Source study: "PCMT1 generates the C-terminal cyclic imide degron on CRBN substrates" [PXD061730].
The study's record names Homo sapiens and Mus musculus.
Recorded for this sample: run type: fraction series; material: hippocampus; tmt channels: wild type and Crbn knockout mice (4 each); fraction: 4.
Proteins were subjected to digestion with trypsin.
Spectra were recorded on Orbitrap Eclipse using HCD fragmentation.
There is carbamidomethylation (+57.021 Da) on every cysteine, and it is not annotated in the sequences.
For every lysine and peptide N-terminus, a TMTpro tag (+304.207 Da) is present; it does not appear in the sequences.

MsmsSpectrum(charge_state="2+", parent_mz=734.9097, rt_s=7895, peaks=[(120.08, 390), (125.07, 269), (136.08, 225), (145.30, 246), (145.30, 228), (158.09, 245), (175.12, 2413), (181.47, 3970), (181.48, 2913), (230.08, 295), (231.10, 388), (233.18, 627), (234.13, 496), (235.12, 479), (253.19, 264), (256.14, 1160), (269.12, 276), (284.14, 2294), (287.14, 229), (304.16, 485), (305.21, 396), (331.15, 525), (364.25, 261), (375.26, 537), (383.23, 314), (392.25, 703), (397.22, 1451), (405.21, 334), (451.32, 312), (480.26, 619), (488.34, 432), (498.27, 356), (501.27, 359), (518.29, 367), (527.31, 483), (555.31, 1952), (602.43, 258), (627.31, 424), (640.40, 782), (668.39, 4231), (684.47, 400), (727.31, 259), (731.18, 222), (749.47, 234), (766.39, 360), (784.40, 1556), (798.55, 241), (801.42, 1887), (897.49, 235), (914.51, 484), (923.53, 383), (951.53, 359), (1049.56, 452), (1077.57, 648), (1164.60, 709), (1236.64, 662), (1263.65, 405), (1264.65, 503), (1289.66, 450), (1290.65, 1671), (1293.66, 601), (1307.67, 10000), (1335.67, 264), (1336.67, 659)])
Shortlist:
1) SYLPWLTER [near certain, 99%]
PTMs: only the fixed ones | Monoisotopic mass: 1467.8047 Da | Intensity explained: 38% | Backbone bonds with an ion: 7 of 8 | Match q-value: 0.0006 | Protein: D-amino-acid oxidase (Dao, P18894) | Location: 142-150 | Precursor neutral mass: 1467.805 Da
Assignments: 668.39 [b3], 175.12 [y1], 555.31 [b2], 801.42 [y6], 784.40 [y6-NH3], 397.22 [internal-LPW], 640.40 [a3], 392.25 [b1], 1077.57 [y8], 304.16 [y2], 914.51 [y7], 527.31 [a2], 627.31 [internal-PWLTE], 305.21 [whole tag], 923.53 [a5], 518.29 [y4], 501.27 [y4-NH3], 951.53 [b5], 498.27 [internal-PWLT], 405.21 [y3], 364.25 [a1], 158.09 [y1-NH3], 897.49 [y7-NH3], 287.14 [y2-NH3], 136.08 [imm. Y]